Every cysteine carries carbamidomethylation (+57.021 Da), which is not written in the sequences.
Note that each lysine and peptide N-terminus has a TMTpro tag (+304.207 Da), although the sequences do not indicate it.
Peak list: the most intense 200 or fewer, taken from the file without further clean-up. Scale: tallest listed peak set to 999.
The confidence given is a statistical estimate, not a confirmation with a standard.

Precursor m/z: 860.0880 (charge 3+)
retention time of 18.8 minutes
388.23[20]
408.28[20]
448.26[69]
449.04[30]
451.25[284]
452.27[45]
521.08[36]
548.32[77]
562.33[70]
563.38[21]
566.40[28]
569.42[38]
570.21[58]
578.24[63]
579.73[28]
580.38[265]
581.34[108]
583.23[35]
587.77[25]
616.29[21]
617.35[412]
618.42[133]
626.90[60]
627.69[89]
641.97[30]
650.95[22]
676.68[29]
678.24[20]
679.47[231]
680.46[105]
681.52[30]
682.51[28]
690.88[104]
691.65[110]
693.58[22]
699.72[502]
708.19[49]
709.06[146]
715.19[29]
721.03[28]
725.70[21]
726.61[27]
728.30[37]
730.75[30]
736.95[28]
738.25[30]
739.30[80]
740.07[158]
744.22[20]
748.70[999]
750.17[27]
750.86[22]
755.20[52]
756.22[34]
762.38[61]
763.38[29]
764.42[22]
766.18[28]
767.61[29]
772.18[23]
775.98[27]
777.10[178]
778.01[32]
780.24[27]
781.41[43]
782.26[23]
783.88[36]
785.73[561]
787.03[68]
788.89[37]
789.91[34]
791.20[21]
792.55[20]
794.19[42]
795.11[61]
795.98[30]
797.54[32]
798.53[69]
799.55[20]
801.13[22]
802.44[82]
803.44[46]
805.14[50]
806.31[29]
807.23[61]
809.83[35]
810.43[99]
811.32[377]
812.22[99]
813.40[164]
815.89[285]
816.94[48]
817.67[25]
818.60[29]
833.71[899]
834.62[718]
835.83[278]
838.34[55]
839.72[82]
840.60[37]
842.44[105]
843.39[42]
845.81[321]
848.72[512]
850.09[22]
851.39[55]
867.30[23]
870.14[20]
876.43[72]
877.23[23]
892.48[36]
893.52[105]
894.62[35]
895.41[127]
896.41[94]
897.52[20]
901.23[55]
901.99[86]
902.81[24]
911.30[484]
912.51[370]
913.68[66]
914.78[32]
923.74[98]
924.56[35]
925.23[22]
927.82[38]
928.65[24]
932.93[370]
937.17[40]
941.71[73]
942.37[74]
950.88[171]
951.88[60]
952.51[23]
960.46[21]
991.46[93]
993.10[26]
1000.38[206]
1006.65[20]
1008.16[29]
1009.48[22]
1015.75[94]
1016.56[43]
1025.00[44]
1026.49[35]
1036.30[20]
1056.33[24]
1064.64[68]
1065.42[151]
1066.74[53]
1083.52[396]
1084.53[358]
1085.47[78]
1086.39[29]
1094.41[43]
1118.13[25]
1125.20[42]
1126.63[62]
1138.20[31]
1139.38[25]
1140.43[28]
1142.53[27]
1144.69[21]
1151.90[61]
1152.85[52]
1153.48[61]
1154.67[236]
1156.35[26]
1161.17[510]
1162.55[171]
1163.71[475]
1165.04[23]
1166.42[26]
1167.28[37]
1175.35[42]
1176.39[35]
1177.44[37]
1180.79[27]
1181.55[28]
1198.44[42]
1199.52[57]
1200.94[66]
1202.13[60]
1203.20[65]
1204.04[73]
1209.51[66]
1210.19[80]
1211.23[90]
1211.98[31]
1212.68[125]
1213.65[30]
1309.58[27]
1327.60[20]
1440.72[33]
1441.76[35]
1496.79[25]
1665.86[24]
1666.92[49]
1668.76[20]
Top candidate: SRS[Phospho]PTPQNQDGDTMVEK (prob. 0.50) / SRSPT[Phospho]PQNQDGDTMVEK (prob. 0.45)
Positional isomers that this scan does not fully resolve.
Species: Mus musculus
What each peak is under the best match:
451.25 y1
452.27 y1+i
548.32 b2
580.38 y2
581.34 y2+i
617.35 b3-H3PO4
618.42 b3-H3PO4+i
679.47 y3
680.46 y3+i
690.88 b9^2
699.72 b10-H3PO4^2
739.30 b10-H2O^2
748.70 b10^2
777.10 b11^2
785.73 b12-H3PO4^2
810.43 y4
833.71 y12^2
893.52 y5-H2O
894.62 y5-H2O+i
895.41 b5-H2O
911.30 y5
932.93 y14^2
950.88 b15-H3PO4^2 or b14^2
1000.38 b15^2
1015.75 b16-H3PO4^2 or y15^2
1026.49 y6
1083.52 y7
1154.67 b8-H3PO4
1440.72 y10
1441.76 y10+i
1665.86 y12

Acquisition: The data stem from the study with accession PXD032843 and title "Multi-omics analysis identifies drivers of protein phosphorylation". The biological source of the sample is Mus musculus. Sample details: strain: Collaborative Cross strains (mixed in multiplex); material: kidney; treatment: fasted 6 hours; extract: Fe-NTA phosphopeptide enrichment; multiplexed samples: male and female mice of 58 Collaborative Cross strains plus pooled reference. Enzyme used for proteolysis: Lys-C. For these spectra the fragmentation method was CID. Fragment masses are of low resolution, good to about 0.5 m/z.